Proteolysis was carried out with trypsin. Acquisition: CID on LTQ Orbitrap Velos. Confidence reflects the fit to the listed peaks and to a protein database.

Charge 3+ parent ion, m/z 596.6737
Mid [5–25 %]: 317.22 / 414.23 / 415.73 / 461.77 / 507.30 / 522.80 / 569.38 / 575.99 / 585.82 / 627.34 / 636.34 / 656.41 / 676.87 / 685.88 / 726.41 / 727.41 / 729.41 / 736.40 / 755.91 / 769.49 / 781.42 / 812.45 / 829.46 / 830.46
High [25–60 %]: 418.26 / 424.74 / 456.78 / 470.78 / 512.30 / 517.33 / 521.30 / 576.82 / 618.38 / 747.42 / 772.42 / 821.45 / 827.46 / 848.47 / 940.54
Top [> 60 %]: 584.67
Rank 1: ILDRLDTLTETVTGLK [near certain, 99%]
Theoretical neutral mass: 1787.0040 Da
Mass error: -2.7 ppm
Explained intensity: 80%
Backbone bonds with an ion: 10 of 15
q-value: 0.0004
Ions assigned: 317.22: y3, 414.23: b7^2, 415.73: y8-18^2, 418.26: y4, 424.74: y8^2, 461.77: b8-18^2, 470.78: b8^2, 512.30: b9-18^2, 517.33: y5, 521.30: b9^2, 522.80: y10-18^2, 576.82: b10-18^2, 585.82: b10^2, 618.38: y6, 627.34: b11-18^2, 636.34: b11^2, 676.87: b12-18^2, 685.88: b12^2, 726.41: b6, 729.41: y7-18, 736.40: b13^2, 747.42: y7, 755.91: b14-18^2, 772.42: y14-18^2, 781.42: y14^2, 812.45: b15-18^2, 821.45: b15^2, 827.46: b7, 830.46: y8-18, 848.47: y8, 940.54: b8